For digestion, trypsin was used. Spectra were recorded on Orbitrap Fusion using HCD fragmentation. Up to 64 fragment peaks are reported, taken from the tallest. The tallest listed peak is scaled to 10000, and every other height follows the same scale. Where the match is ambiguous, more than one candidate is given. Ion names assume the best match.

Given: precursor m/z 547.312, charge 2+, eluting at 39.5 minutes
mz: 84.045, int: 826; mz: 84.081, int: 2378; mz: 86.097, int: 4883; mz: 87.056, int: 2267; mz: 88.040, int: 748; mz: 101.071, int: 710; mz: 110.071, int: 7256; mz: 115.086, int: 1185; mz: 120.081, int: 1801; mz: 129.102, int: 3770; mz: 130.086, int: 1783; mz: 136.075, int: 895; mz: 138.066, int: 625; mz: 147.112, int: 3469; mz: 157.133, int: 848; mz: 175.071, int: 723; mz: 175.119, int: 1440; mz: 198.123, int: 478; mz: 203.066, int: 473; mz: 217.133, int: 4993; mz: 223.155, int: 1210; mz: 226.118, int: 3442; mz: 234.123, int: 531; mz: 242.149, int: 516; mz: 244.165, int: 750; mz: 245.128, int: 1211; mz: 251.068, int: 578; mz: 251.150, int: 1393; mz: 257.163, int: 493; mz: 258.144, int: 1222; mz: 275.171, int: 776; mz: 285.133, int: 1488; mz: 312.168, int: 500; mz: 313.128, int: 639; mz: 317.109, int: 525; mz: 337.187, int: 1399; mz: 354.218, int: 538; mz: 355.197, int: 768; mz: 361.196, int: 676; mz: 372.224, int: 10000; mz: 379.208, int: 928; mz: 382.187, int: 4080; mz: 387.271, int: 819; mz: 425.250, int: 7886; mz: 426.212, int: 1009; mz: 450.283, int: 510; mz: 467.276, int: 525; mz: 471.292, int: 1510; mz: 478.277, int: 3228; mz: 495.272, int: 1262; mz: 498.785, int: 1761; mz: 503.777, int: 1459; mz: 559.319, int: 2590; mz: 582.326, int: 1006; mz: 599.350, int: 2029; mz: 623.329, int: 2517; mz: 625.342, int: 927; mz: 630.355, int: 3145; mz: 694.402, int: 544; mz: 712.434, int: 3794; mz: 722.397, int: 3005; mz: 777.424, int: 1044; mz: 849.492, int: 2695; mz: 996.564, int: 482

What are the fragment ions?
m/z 147.112: y1 +K
m/z 275.171: y2 +Q
m/z 372.224: y3 +P
m/z 471.292: y4 +V
m/z 599.350: y5 +Q
m/z 712.434: y6 +I
m/z 849.492: y7 +H
m/z 425.250: y7²⁺
m/z 996.564: y8 +F
m/z 498.785: y8²⁺
m/z 245.128: b2 +PF
m/z 382.187: b3 +H
m/z 495.272: b4 +I
m/z 623.329: b5 +Q
m/z 312.168: b5²⁺
m/z 722.397: b6 +V
m/z 129.102: y1-H2O
m/z 130.086: y1-NH3
m/z 258.144: y2-NH3
m/z 355.197: y3-NH3
m/z 582.326: y5-NH3
m/z 217.133: a2
m/z 467.276: a4
m/z 694.402: a6
m/z 198.123: internal PQ-CO
m/z 223.155: internal HI-CO
m/z 226.118: internal PQ
m/z 242.149: internal IQ
m/z 251.150: internal HI
m/z 285.133: internal FH
m/z 379.208: internal HIQ
m/z 478.277: internal HIQV
m/z 84.045: imm(Q-NH3)
m/z 84.081: imm(K-NH3)
m/z 86.097: imm(L/I)
m/z 101.071: imm(Q)
m/z 110.071: imm(H)
m/z 120.081: imm(F)

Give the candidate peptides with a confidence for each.
PFHIQVPQK (prob. 0.99)

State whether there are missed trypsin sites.
No site was missed.

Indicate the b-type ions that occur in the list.
b2, b3, b4, b5 and b6.

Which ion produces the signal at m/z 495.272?
m/z 495.272 is assigned as b4, that is, the first 4 residues (PFHI), charge 1+.

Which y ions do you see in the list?
y1, y2, y3, y4, y5, y6, y7 and y8.